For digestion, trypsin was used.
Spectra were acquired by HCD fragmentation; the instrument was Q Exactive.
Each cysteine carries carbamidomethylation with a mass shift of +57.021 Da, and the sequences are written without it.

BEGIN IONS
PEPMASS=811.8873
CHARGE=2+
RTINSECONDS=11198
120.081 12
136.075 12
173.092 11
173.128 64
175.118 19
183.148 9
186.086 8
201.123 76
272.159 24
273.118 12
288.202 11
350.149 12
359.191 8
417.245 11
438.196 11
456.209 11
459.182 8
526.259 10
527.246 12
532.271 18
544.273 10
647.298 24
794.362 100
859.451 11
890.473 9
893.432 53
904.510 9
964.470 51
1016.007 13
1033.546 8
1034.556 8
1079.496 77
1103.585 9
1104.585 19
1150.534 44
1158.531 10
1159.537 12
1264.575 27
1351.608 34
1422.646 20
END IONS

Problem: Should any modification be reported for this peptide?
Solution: No, none.

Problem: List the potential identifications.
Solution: SLASNADAVFDDELR
Conf.: almost certain

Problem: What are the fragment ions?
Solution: 120.08 -> imm(F), 173.13 -> a2, 175.12 -> y1, 186.09 -> internal NA, 201.12 -> b2, 272.16 -> b3, 273.12 -> internal ASN, 288.20 -> y2, 359.19 -> b4, 417.25 -> y3, 456.21 -> b5-17, 526.26 -> b6-18, 527.25 -> b6-17, 532.27 -> y4, 544.27 -> b6, 647.30 -> y5, 794.36 -> y6, 893.43 -> y7, 964.47 -> y8, 1079.50 -> y9, 1150.53 -> y10, 1264.58 -> y11, 1351.61 -> y12, 1422.65 -> y13